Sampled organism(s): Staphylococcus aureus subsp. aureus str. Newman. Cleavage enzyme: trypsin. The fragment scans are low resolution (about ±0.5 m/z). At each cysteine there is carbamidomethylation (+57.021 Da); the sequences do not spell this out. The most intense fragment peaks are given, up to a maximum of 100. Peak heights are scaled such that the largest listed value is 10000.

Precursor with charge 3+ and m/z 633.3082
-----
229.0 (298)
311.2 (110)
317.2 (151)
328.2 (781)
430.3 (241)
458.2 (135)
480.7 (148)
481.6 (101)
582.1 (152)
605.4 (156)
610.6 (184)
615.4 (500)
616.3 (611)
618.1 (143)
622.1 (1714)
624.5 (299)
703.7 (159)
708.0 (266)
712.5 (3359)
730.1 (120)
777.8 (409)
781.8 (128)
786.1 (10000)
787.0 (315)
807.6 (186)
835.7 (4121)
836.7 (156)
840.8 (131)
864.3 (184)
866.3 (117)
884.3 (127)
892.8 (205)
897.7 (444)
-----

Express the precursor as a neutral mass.
From (m/z − 1.00728) × 3 we get 1896.903 Da.

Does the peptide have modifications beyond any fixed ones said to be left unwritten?
Yes, this peptide has a heavy SILAC label on R14 and a heavy SILAC label on R15.

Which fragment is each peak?
712.5 (y11²⁺) | 786.1 (y12²⁺) | 835.7 (y13²⁺) | 892.8 (y14²⁺) | 229.0 (b2) | 328.2 (b3) | 622.1 (b5)

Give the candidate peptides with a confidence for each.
{"NNVFFNSDFDSIFR[Label:13C(6)15N(4)]R[Label:13C(6)15N(4)]": "99%"}

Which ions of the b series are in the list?
b2, b3 and b5.